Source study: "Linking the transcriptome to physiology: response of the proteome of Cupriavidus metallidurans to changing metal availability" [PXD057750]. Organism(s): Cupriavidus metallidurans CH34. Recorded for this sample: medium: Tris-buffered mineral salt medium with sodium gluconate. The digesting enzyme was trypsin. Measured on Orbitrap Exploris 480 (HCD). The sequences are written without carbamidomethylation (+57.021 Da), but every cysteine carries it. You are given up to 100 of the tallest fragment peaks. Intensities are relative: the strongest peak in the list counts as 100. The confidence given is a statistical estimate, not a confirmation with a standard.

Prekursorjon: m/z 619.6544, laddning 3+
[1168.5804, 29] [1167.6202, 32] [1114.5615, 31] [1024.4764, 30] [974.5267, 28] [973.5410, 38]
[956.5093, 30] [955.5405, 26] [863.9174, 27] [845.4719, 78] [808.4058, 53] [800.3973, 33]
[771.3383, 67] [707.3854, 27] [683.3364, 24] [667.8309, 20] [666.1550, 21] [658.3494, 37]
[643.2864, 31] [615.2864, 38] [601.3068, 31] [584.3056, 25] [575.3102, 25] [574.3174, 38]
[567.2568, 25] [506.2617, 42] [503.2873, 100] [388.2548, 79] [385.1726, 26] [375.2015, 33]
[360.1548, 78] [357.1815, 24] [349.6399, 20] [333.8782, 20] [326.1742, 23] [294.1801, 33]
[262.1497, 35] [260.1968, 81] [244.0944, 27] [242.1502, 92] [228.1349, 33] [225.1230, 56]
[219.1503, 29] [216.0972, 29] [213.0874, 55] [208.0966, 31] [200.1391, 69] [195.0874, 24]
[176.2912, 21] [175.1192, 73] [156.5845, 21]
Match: IQSDVFGHQGTLAN[Deamidated]GALK (99%)
Mods: deamidation on N14; Molecular formula: C81H129N23O27; Monoisotopic mass: 1855.9428 Da; Error: -0.8 ppm; Share of listed intensity explained: 41%; Bond coverage: 9 of 17; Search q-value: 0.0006; Residues whose order the peaks leave open: I1-Q2, S3-D4, V5-F6, G7-H8, G10-L12, G15-A16, L17-K18
Matched peaks:
- y2, 260.1968
- y4, 388.2548
- y5, 503.2873
- y6, 574.3174
- y9, 845.4719
- y10, 973.5410
- y12, 1167.6202
- y12 2+, 584.3056
- y14 2+, 707.3854
- y16 2+, 808.4058
- b2, 242.1502
- y10-NH3, 956.5093
- y12-H2O 2+, 575.3102
- y17-NH3 2+, 863.9174
- b2-NH3, 225.1230
- internal AN[Deamidated]G, 244.0944